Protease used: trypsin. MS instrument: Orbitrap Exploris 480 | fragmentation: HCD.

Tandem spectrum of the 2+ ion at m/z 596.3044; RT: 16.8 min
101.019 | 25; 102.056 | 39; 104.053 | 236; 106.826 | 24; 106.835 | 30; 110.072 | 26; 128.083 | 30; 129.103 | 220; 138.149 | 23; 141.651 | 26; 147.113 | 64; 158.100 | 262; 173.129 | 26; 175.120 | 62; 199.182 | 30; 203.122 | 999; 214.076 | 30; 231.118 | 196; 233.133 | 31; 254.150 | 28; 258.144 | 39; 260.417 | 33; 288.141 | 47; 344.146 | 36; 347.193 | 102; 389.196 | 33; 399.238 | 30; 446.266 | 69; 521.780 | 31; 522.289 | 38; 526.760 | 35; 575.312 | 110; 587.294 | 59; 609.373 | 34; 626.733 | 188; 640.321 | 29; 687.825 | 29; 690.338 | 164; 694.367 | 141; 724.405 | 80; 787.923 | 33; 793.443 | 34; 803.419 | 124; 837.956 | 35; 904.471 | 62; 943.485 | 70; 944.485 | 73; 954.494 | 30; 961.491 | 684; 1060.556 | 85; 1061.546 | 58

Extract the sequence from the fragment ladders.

A neutral mass of 1190.594 Da follows from the precursor at m/z 596.3044 with charge 2+.

Here is the y series, read from the C-terminus and starting from water plus a proton (19.018):
y1 147.113: +128.095 = K
y3 347.193: +200.080 = a gap, perhaps A + E, or C + P
y4 446.266: +99.073 = V
y5 575.312: +129.046 = E
y6 690.338: +115.026 = D
y7 803.419: +113.081 = L/I
y8 904.471: +101.052 = T
y9 961.491: +57.020 = G
y10 1060.556: +99.065 = V
Subtracting the last y ion from MH+: 131.05 = M

b ladder as read from the N-terminus, with a proton (1.007) as the base:
b2 231.118: +230.111 = a gap, perhaps M + V
b3 288.141: +57.023 = G

Result: MVGTLDEV<gap 200.080>K, incomplete where a mass is shown. Mass does not tell L from I, so L stands for either.

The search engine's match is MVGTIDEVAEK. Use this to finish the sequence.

- AE: calculated 200.080, observed 200.080
Whole peptide: calculated 1190.585 Da, measured 1190.594.

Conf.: near certain, 99%
Interpreted peaks: 203.122 -> a(2), 961.491 -> y(9), 104.053 -> imm(M), 129.103 -> y(1)-H2O, 231.118 -> b(2), 690.338 -> y(6), 803.419 -> y(7), 575.312 -> y(5), 347.193 -> y(3), 1060.556 -> y(10), 944.485 -> y(9)-H2O isotope, 943.485 -> y(9)-H2O, 446.266 -> y(4), 147.113 -> y(1), 904.471 -> y(8), 587.294 -> prec-H2O^2+, 288.141 -> b(3), 102.056 -> imm(E), 258.144 -> y(2)-H2O, 344.146 -> DEV internal, 521.780 -> y(10)-H2O^2+